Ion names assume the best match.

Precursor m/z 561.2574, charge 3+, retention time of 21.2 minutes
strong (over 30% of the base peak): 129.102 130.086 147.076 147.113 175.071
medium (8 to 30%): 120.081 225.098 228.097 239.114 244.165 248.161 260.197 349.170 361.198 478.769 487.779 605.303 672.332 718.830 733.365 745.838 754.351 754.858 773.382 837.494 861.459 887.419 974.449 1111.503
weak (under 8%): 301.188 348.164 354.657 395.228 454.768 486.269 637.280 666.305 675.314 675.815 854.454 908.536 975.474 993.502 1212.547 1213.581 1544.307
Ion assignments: 120.081 -> F immonium, 129.102 -> y(1)-H2O, 130.086 -> y(1)-NH3, 147.076 -> a(2), 147.113 -> y(1), 175.071 -> b(2), 225.098 -> internal SH, 228.097 -> b(3)-H2O, 239.114 -> internal HT, 248.161 -> y(2), 354.657 -> b(7)^2+, 395.228 -> y(3), 666.305 -> y(11)-H2O^2+, 672.332 -> y(5), 675.314 -> y(11)^2+, 675.815 -> y(11)^2+ isotope, 718.830 -> y(12)^2+, 745.838 -> y(13)-NH3^2+, 754.351 -> y(13)^2+, 754.858 -> y(13)^2+ isotope, 773.382 -> y(6), 887.419 -> y(7), 974.449 -> y(8), 1111.503 -> y(9), 1212.547 -> y(10)
Candidate sequences: {"SSASHTHSNTYNFTK": "99%"}
Modifications: none | Chemical formula: C71H104N22O26 | Precursor error: +0.7 ppm | Cleavages seen: 12 of 14 | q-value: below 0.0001 | Taxon: Mus musculus | Precursor neutral mass: 1680.750 Da

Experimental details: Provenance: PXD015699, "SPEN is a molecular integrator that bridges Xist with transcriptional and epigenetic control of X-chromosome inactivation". This one is from Mus musculus. The protease used was trypsin. Precursors were fragmented using HCD; instrument: Q Exactive HF-X.